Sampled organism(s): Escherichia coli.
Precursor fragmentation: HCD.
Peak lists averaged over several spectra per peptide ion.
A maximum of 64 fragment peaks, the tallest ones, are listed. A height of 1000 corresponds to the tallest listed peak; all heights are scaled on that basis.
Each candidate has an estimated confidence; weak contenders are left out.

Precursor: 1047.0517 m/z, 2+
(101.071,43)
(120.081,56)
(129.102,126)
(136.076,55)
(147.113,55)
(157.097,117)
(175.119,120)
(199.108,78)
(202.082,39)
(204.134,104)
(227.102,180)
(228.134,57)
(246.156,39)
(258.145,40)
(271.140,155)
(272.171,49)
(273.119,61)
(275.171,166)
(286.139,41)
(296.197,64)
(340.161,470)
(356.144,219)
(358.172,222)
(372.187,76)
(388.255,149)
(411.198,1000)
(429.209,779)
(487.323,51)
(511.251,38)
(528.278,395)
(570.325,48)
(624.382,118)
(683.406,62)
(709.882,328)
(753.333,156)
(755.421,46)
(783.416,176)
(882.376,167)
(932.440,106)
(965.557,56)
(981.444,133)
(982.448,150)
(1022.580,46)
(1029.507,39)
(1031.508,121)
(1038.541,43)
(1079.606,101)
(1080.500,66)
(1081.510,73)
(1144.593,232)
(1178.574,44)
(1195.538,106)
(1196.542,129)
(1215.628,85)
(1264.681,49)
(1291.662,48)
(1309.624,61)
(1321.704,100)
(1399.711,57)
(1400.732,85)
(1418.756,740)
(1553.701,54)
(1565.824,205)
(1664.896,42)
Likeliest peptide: [Carbamyl]-LNSAVFPGGQGGPLMHVIAGK, probability 0.99
Molecular formula: C93H149N27O26S
Calculated mass: 2092.0888 Da
Backbone bonds with an ion: 18 of 20
Protein match: Serine hydroxymethyltransferase (glyA, P0A825)
Interpreted peaks: 101.071 imm(Q), 120.081 imm(F), 129.102 a1, 147.113 y1, 157.097 b1, 202.082 internal-NS, 204.134 y2, 258.145 y3-17, 271.140 b2, 273.119 internal-NSA, 275.171 y3, 340.161 b3-18, 358.172 b3, 372.187 internal-NSAV, 388.255 y4, 411.198 b4-18, 429.209 b4, 487.323 y5, 511.251 b5-17, 528.278 b5, 624.382 y6, 709.882 y15^2, 755.421 y7, 783.416 y16^2, 965.557 y9, 1022.580 y10, 1038.541 parent-17^2, 1079.606 y11, 1264.681 y13, 1321.704 y14, 1418.756 y15, 1565.824 y16, 1664.896 y17